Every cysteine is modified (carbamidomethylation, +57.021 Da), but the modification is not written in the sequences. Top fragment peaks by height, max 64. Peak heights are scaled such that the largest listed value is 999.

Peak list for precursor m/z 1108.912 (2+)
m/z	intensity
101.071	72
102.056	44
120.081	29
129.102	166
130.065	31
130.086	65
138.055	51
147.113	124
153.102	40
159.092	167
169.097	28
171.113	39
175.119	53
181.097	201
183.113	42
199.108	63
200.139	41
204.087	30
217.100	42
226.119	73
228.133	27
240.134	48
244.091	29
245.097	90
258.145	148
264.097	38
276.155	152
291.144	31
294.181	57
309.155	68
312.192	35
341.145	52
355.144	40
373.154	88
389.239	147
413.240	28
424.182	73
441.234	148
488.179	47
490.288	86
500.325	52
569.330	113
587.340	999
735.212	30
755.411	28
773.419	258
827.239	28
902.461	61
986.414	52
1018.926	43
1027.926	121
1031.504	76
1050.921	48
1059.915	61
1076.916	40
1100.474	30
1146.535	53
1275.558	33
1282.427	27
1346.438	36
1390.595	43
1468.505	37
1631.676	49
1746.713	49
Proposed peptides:
  M[+15.9949]PQDGS[+79.9663]DDEDEEWPTLEK - 99%
Modifications: oxidation on M1 and phosphorylation on S6
Theoretical neutral mass: 2215.8141 Da
Explained intensity: 80%
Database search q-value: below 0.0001
Species: Homo sapiens
Order not shown by the fragments: M1-P2, G5-D7, D8-E9
Ions assigned:
101.071	72	Imm-Q
102.056	44	Imm-E
120.081	29	none
129.102	166	y1-H2O
130.065	31	none
130.086	65	y1-NH3
138.055	51	none
147.113	124	y1
153.102	40	none
159.092	167	Imm-W
169.097	28	none
171.113	39	int. PT-CO
175.119	53	none
181.097	201	b2-CH4SO
183.113	42	none
199.108	63	int. PT
200.139	41	none
204.087	30	none
217.100	42	a2
226.119	73	int. PQ
228.133	27	none
240.134	48	none
244.091	29	int. QD
245.097	90	b2
258.145	148	y2-H2O
264.097	38	none
276.155	152	y2
291.144	31	none
294.181	57	int. PTL-H2O
309.155	68	b3-CH4SO
312.192	35	int. PTL
341.145	52	int. PQD
355.144	40	b3-H2O
373.154	88	b3
389.239	147	y3
413.240	28	none
424.182	73	b4-CH4SO
441.234	148	int. PTLE
488.179	47	b4
490.288	86	y4
500.325	52	none
569.330	113	y5-H2O
587.340	999	y5
735.212	30	none
755.411	28	y6-H2O
773.419	258	y6
827.239	28	none
902.461	61	y7
986.414	52	y17-H3PO4++
1018.926	43	none
1027.926	121	none
1031.504	76	y8
1050.921	48	none
1059.915	61	none
1076.916	40	parent-CH4SO++
1100.474	30	none
1146.535	53	y9
1275.558	33	none
1282.427	27	none
1346.438	36	b12-H3PO4
1390.595	43	y11
1468.505	37	none
1631.676	49	y14-H3PO4
1746.713	49	y15-H3PO4

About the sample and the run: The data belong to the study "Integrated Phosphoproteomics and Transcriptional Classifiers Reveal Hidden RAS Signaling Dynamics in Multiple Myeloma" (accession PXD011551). Species sampled: Homo sapiens. Proteins were subjected to digestion with trypsin. For these measurements the instrument was Q Exactive Plus and fragmentation was done by HCD.